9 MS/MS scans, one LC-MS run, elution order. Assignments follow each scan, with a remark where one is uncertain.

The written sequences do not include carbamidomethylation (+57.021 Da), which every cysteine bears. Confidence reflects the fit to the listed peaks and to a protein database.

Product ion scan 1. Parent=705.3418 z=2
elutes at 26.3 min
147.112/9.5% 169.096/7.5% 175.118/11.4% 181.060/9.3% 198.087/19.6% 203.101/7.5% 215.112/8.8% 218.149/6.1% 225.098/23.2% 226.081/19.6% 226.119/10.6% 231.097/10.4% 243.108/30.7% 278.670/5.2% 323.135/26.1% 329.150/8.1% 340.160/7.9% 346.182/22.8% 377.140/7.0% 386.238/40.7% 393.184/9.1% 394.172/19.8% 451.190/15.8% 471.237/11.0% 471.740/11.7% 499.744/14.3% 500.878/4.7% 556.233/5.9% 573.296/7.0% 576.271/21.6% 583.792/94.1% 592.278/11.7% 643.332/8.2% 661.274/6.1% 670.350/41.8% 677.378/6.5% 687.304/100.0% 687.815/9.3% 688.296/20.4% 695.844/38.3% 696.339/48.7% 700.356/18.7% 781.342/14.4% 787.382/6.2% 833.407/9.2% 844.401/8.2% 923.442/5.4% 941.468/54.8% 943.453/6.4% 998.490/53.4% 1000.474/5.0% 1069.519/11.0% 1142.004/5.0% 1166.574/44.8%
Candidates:
#1 QNPAGPGSGAGEPAAK as its M+1 isotope - secure
Elemental formula: C58H93N19O22 | Intensity explained: 64% | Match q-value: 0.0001 | Stretches of unproven order: Q1-N2, A10-E12, P13-A14
Peak assignments: 147.112 = y1, 169.096 = internal-PA, 215.112 = a2, 218.149 = y2, 225.098 = b2-H2O, 226.081 = b2-NH3, 226.119 = internal-PAG, 243.108 = b2, 323.135 = b3-NH3, 340.160 = b3, 386.238 = y4, 393.184 = b4-H2O, 394.172 = b4-NH3, 451.190 = b5-NH3, 471.237 = y11(2+), 471.740 = y11(2+) M+1, 499.744 = y12(2+), 583.792 = y14(2+), 643.332 = y7, 695.844 = precursor-H2O(2+), 696.339 = precursor-NH3(2+), 700.356 = y8, 787.382 = y9, 844.401 = y10, 923.442 = y11-H2O, 941.468 = y11, 998.490 = y12, 1069.519 = y13, 1166.574 = y14

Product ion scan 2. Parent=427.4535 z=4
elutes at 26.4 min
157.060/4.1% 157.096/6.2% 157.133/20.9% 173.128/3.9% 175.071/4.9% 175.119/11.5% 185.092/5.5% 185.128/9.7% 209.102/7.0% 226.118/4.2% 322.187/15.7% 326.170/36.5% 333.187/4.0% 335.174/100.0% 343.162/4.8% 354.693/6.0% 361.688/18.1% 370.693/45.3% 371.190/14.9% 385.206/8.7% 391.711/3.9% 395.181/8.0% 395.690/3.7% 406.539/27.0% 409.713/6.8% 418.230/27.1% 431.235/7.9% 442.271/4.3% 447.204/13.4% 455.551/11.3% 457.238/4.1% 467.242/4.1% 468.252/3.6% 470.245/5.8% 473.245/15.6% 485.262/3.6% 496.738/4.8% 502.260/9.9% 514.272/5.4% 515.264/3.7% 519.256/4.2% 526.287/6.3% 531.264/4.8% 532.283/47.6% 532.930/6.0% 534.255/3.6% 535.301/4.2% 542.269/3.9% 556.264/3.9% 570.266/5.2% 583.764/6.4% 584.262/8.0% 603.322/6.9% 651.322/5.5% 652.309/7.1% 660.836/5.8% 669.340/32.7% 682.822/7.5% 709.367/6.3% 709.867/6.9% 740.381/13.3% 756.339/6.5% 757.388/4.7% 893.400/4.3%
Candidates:
#1 PSSAPQFVHGNDHASR - probable
Elemental formula: C72H107N25O24 | Precursor mass error: -4.2 ppm | Intensity explained: 13% | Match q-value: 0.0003 | Stretches of unproven order: P1-S2, S3-A4, P5-Q6, G10-D12, A14-S15
Peak assignments: 157.096 = a2, 175.119 = y1, 185.092 = b2, 333.187 = y3, 343.162 = b4, 447.204 = y8(2+), 455.551 = y12(3+), 470.245 = y4, 496.738 = y9(2+), 570.266 = y10(2+), 682.822 = y12(2+), 756.339 = y7, 893.400 = y8

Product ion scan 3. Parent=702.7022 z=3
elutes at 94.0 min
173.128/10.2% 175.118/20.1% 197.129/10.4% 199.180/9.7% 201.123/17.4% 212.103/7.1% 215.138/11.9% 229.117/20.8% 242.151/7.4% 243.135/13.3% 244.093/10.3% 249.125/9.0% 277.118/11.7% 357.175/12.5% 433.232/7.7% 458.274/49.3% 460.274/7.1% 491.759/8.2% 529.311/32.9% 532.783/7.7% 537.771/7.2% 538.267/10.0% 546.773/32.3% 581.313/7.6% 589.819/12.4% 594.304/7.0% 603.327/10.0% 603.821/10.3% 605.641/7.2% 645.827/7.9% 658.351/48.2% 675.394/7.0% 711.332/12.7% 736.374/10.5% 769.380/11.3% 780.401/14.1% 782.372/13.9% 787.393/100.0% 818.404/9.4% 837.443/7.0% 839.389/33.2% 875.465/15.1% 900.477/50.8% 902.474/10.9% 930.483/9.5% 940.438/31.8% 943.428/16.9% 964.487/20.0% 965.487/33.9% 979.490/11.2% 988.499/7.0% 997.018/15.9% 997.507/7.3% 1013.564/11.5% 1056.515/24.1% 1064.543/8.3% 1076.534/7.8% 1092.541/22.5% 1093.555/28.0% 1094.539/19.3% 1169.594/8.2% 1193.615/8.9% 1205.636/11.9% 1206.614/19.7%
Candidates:
#1 LDQAASHLQQLIEEAPSVR as its M+1 isotope - probable
Elemental formula: C90H149N27O31 | Intensity explained: 58% | Stretches of unproven order: L1-D2, A4-Q9, P16-V18
Peak assignments: 175.118 = y1, 201.123 = a2, 215.138 = internal-IE-CO, 229.117 = b2, 242.151 = internal-LQ, 243.135 = internal-IE, 244.093 = internal-DQ, 357.175 = b3, 458.274 = y4, 529.311 = y5, 537.771 = b10-H2O(2+), 538.267 = b10-NH3(2+), 546.773 = b10(2+), 594.304 = b11-H2O(2+), 603.327 = b11(2+), 658.351 = y6, 769.380 = y7-H2O, 780.401 = b14-NH3(2+), 787.393 = y7, 818.404 = b8-H2O, 900.477 = y8, 930.483 = y17-NH3(2+), 964.487 = b9, 965.487 = b9 M+1, 1013.564 = y9, 1064.543 = a10, 1092.541 = b10, 1205.636 = b11

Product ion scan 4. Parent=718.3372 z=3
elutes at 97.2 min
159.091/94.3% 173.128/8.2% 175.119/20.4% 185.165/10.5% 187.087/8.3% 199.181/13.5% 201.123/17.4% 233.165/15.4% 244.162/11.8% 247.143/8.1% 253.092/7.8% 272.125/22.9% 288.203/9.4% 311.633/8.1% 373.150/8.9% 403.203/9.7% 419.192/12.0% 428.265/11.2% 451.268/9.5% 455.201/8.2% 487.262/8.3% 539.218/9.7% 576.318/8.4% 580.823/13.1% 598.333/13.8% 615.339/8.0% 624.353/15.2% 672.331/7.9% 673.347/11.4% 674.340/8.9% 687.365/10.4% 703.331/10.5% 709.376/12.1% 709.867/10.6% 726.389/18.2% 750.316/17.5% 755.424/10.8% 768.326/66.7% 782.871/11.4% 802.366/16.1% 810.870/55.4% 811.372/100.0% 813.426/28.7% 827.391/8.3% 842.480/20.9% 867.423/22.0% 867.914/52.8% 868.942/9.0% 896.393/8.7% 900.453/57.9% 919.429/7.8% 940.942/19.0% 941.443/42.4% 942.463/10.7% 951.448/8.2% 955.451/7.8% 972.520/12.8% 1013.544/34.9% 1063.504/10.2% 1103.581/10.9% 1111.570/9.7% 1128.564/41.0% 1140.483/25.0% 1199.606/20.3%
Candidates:
#1 HDQGTTQWADLSSQFYLR - secure
Elemental formula: C95H137N27O31 | Precursor mass error: -3.5 ppm | Intensity explained: 44% | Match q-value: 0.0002 | Stretches of unproven order: H1-D2, Q3-T5, T6-Q7
Peak assignments: 159.091 = immonium W, 173.128 = internal-LS-CO, 175.119 = y1, 201.123 = internal-LS, 253.092 = b2, 288.203 = y2, 311.633 = b6-H2O(2+), 373.150 = internal-WAD, 451.268 = y3, 539.218 = b5, 598.333 = y4, 709.376 = y5-NH3, 726.389 = y5, 750.316 = b7-H2O, 768.326 = b7, 813.426 = y6, 900.453 = y7, 942.463 = y16-NH3(2+), 1013.544 = y8, 1128.564 = y9, 1140.483 = b10, 1199.606 = y10

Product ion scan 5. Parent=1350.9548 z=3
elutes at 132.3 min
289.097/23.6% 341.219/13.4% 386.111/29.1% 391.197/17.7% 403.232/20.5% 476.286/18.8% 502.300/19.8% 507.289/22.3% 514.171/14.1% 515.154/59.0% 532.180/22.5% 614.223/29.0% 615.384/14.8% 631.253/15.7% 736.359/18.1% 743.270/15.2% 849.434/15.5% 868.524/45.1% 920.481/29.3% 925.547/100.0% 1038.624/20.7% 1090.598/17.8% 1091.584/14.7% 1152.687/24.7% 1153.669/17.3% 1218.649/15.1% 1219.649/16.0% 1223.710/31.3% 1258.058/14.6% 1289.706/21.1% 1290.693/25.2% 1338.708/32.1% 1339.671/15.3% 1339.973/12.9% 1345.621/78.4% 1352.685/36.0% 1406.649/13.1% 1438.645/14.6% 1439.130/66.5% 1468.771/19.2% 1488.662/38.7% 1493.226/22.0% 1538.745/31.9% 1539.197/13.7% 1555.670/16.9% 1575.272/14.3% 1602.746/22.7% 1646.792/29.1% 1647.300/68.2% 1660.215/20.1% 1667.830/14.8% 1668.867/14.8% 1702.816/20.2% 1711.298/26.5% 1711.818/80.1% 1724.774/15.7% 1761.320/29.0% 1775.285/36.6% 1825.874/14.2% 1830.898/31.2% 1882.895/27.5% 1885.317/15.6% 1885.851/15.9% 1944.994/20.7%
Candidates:
#1 GILGYTEDQVVSCDFNSDSHSSTFDAGAGIALNDNFVK - favoured
#2 GILGYTEDQVVSCNFNSDSHSSTFDAGAGIALNDNFVK as its M+1 isotope - outside chance
Peak assignments for the first candidate: 341.219 = b4, 507.289 = y4, 736.359 = y6, 849.434 = y7, 920.481 = y8, 1090.598 = y10, 1218.649 = y12, 1219.649 = y12 M+1, 1289.706 = y13, 1438.645 = y27(2+), 1885.851 = b17
Probable co-eluting peptide: QCNEVESGYYFTTLDHYIYEAEDANLGPGVIVVER, charge 3, m/z 1350.96; its peaks: 289.097 = b2, 403.232 = y3, 502.300 = y4, 532.180 = b4, 615.384 = y5, 631.253 = b5, 868.524 = y8, 925.547 = y9, 1223.710 = y12

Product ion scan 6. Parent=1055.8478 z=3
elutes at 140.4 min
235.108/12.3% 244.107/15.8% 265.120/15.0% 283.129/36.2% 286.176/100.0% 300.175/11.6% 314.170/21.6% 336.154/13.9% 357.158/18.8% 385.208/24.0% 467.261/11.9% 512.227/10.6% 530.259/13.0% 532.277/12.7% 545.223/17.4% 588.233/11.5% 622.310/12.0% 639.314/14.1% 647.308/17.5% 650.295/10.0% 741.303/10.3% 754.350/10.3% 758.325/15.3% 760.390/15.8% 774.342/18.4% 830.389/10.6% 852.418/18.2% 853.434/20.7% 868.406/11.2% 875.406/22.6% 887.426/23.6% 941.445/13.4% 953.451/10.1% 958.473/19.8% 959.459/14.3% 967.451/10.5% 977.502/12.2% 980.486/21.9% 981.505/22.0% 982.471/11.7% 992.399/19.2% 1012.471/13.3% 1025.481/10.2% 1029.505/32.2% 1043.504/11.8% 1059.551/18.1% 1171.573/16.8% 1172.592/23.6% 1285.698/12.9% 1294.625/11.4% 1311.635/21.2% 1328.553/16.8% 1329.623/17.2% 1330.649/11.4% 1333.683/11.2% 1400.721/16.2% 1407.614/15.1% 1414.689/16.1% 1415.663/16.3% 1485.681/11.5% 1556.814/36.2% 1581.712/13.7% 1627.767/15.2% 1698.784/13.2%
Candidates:
#1 ALEAFDLDPAQWGVNVQPYSGSPANLAAYT - probable
Elemental formula: C144H209N35O46 | Precursor mass error: +3.9 ppm | Intensity explained: 34% | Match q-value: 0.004 | Stretches of unproven order: A1-E3, P9-A10, W12-G13, V14-N15, V16-Q17, P18-A28, Y29-T30
Peak assignments: 265.120 = y2-H2O, 283.129 = y2, 286.176 = a3, 314.170 = b3, 336.154 = y3-H2O, 385.208 = b4, 467.261 = internal-PANLA, 532.277 = b5, 647.308 = b6, 760.390 = b7, 875.406 = b8, 1025.481 = b10-H2O, 1043.504 = b10, 1171.573 = b11, 1311.635 = y13, 1414.689 = b13, 1627.767 = b15

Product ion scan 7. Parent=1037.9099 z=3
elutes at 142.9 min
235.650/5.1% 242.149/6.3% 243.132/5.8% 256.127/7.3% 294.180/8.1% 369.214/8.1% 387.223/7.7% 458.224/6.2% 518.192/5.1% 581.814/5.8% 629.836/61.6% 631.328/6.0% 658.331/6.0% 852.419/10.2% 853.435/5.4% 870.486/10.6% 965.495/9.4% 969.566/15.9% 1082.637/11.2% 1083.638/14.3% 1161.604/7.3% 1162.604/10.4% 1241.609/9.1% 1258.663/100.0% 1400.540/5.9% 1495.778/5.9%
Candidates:
#1 VSSIIEQLVIIESLTNIPPVNEDTVIFK as its M+1 isotope - probable
Elemental formula: C142H236N32O45 | Intensity explained: 80% | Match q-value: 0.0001 | Stretches of unproven order: V1-I4, I5-L8, I11-I17, P19-V20, N21-I26, F27-K28
Peak assignments: 242.149 = internal-QL, 243.132 = internal-IE, 256.127 = b3-H2O, 294.180 = y2, 369.214 = b4-H2O, 387.223 = b4, 629.836 = y11(2+), 870.486 = b8, 965.495 = y8, 969.566 = b9, 1082.637 = b10, 1083.638 = b10 M+1, 1161.604 = y10, 1162.604 = y10 M+1, 1258.663 = y11

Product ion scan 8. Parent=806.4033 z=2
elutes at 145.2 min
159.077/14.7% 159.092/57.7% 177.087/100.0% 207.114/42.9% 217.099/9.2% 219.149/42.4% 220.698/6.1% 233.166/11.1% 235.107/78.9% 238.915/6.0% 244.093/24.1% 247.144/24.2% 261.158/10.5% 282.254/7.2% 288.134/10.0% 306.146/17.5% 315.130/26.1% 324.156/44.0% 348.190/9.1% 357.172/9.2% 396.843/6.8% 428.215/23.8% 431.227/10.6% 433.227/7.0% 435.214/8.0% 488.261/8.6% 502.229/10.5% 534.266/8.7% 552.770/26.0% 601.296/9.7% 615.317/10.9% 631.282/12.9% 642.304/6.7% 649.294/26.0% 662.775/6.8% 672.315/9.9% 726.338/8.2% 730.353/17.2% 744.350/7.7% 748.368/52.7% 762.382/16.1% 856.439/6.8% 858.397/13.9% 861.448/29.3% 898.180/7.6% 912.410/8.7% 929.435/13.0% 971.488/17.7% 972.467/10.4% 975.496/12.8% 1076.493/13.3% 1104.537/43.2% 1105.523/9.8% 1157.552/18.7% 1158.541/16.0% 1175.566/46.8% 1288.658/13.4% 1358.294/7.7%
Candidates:
#1 VFWTDVINEAIFSA - secure
Elemental formula: C77H110N16O22 | Precursor mass error: -3.7 ppm | Intensity explained: 76% | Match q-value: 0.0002 | Stretches of unproven order: V1-F2, S13-A14
Peak assignments: 159.077 = y2-H2O, 159.092 = immonium W, 177.087 = y2, 207.114 = internal-FS-CO, 217.099 = internal-FS-H2O, 219.149 = a2, 233.166 = internal-IF-CO, 235.107 = internal-FS, 244.093 = internal-NE, 247.144 = b2, 261.158 = internal-IF, 288.134 = internal-WT, 306.146 = y3-H2O, 315.130 = internal-NEA, 324.156 = y3, 348.190 = internal-IFS, 428.215 = internal-INEA, 433.227 = b3, 502.229 = internal-WTDV, 534.266 = b4, 631.282 = b5-H2O, 649.294 = b5, 730.353 = b6-H2O, 748.368 = b6, 861.448 = b7, 975.496 = b8, 1104.537 = b9, 1157.552 = b10-H2O, 1158.541 = b10-NH3, 1175.566 = b10, 1288.658 = b11

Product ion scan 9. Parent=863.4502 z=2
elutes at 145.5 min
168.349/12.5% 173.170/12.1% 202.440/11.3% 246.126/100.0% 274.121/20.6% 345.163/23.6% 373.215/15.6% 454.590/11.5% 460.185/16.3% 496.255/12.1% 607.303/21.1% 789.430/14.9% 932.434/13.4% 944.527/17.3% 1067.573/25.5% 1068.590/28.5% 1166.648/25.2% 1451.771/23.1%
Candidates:
#1 CIADVVSLFITIMDK as its M+1 isotope - probable
Elemental formula: C77H129N17O23S2 | Intensity explained: 63% | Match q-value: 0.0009 | Stretches of unproven order: C1-I2, S7-I10, T11-K15
Peak assignments: 246.126 = a2, 274.121 = b2, 345.163 = b3, 460.185 = b4, 607.303 = y5, 1067.573 = y9, 1166.648 = y10, 1451.771 = y13

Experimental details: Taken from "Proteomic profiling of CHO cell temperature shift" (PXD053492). The sample was prepared from Cricetulus griseus. Digestion protease: trypsin. Instrument used: Orbitrap Eclipse. Fragmentation used: HCD.